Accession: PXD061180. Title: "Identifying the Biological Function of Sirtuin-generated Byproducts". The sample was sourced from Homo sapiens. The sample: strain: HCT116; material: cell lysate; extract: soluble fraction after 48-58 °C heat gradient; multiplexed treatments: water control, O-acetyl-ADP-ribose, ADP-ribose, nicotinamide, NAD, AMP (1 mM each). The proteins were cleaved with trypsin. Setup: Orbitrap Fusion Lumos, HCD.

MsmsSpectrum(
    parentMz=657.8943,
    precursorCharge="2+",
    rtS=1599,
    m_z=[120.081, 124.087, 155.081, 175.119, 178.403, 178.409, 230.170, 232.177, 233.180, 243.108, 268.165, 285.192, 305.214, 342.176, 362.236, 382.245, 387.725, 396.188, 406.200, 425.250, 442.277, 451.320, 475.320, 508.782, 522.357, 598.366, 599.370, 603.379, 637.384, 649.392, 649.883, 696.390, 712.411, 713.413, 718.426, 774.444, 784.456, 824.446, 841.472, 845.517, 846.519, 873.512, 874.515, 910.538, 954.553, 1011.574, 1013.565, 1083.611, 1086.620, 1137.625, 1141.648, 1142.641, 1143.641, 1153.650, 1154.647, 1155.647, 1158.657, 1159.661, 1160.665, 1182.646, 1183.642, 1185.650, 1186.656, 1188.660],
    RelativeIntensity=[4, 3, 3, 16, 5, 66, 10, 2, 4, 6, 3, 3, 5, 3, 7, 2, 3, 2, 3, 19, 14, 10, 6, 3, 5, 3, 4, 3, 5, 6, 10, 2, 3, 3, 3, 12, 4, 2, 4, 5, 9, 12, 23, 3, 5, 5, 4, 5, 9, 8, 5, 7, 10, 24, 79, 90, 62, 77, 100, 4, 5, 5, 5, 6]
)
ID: [+304.2071]-GLQNGVPGLR
Probability: 0.90
PTMs: a TMTpro tag on the N-terminus; Chemical formula: C51[13C]7H100N16[15N]2O16; Calculated monoisotopic mass: 1313.7740 Da; Precursor mass error: +0.0 ppm; Measured neutral mass: 1313.774 Da
Assigned peaks: 175.119 (y1), 305.214 (cleaved tag), 362.236 (b1), 425.250 (y4-NH3), 442.277 (y4), 475.320 (b2), 598.366 (y6), 603.379 (b3), 712.411 (y7), 774.444 (b5), 845.517 (a6), 873.512 (b6)